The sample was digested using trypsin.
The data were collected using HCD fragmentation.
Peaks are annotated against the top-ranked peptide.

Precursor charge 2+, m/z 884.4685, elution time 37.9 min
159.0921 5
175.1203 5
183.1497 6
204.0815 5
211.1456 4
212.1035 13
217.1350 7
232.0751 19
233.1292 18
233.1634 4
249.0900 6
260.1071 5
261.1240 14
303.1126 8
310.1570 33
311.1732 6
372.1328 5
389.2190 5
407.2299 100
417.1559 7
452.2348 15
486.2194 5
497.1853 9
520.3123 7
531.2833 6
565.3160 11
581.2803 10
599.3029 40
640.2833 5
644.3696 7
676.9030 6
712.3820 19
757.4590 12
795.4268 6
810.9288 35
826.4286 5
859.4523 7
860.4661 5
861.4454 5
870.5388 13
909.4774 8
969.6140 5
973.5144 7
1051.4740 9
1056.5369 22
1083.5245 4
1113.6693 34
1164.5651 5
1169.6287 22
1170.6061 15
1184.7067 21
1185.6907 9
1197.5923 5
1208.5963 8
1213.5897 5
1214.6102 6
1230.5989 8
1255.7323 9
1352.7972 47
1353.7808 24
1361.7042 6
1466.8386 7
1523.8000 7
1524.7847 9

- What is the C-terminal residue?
  The residue is lysine (K).

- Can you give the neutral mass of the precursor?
  1766.922 Da, found by subtracting 1.00728 from the m/z and multiplying the difference by 2.

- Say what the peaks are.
  a2	217.1350
y3-H2O	389.2190
y3	407.2299
y4	520.3123
internal-PK[Biotin]L	565.3160
b3-H2O	581.2803
b3	599.3029
b4	712.3820
y7	795.4268
y12²⁺	810.9288
internal-PK[Biotin]LFN	826.4286
b5	859.4523
y8	909.4774
b6	973.5144
y9	1056.5369
y10	1169.6287
b9-H2O	1230.5989
b10	1361.7042
y11	1523.8000

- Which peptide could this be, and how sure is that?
  #1 FPK[Biotin]LFNSSTLPYK (high, 90%)

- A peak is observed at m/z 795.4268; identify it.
  The signal at m/z 795.4268 is annotated y7: the last 7 residues (SSTLPYK), charge 1+.

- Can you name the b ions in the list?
  b3, b4, b5, b6 and b10.

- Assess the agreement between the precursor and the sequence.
  m/z (calc) = 884.4606; error = +9.0 ppm.